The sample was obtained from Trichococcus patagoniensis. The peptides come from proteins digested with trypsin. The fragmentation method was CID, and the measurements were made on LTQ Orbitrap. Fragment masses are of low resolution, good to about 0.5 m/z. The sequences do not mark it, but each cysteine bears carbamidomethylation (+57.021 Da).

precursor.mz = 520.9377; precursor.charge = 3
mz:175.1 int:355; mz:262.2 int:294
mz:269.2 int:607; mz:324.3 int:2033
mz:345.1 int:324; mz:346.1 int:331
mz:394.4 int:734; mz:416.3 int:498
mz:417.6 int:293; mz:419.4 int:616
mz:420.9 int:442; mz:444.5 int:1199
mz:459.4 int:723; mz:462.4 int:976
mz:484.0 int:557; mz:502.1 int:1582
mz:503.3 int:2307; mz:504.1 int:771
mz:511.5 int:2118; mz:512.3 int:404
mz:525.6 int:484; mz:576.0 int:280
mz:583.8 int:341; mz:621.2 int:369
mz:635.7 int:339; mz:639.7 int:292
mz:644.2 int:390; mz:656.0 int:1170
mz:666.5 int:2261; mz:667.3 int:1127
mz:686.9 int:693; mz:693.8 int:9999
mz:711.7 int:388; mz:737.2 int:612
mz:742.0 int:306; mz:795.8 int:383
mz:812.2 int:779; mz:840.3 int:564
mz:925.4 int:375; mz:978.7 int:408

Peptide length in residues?
14 residues long.

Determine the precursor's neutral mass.
The neutral mass is 1559.791 Da, from (m/z − 1.00728) × 3.

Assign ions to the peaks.
175.1: b2
419.4: y4
583.8: y10 2+
693.8: y12 2+
925.4: y8

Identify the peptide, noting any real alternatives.
  SSGYQILTYESGKK [99%]